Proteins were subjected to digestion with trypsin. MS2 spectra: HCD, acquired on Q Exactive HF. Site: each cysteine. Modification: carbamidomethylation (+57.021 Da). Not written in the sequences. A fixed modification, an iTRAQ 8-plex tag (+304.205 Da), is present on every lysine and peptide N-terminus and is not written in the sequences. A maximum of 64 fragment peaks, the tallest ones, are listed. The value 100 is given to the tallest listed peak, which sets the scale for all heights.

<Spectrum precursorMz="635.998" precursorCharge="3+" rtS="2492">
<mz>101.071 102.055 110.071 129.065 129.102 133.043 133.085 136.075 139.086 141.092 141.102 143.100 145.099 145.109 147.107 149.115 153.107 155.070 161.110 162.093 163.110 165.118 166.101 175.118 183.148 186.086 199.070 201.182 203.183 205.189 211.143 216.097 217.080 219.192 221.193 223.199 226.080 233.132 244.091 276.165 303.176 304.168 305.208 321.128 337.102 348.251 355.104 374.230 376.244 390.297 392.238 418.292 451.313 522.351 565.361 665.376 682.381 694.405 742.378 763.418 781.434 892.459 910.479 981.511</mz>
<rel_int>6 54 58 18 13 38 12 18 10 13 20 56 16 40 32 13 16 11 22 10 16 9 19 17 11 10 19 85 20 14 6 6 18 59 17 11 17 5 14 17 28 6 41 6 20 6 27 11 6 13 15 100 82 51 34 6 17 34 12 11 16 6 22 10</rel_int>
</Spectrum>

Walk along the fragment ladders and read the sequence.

The precursor ion (m/z 635.998, charge 3+) has a neutral mass of 1904.972 Da.

y series from the C-terminal end, starting value H2O + H+ (19.018):
y1 451.313: +432.295 = K(+304.21)
y2 522.351: +71.038 = A
y3 682.381: +160.030 = C(+57.02)
MH+ - last y ion: 1223.60 = residues not identified by this step

The b series is read from the N-terminus and starts from a proton (1.007):
b1 418.292: +417.285 = L/I with the terminal +304.21
b2 565.361: +147.069 = F
b3 694.405: +129.044 = E
b4 781.434: +87.029 = S
b5 910.479: +129.045 = E
b6 981.511: +71.032 = A

From b 981.511, y 682.381 and the neutral mass: 243.09 = perhaps D + Q, or E + N, or G + W (order unknown)

Reading, N- to C-terminus: LFESEA<gap 243.09>CAK (unresolved stretches are given as masses). L = Leu or Ile.

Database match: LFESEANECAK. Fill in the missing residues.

243.09 Da is NE, whose residues add up to 243.086.
The whole peptide comes to 1904.976 Da, against 1904.972 measured.

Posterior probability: 99%
Labelled peaks: 451.313 y1; 522.351 y2; 682.381 y3; 418.292 b1; 565.361 b2; 694.405 b3; 781.434 b4; 910.479 b5; 981.511 b6; 763.418 b4-H2O; 892.459 b5-H2O; 390.297 a1; 102.055 imm E; 133.043 imm C(cam); 305.208 tag ion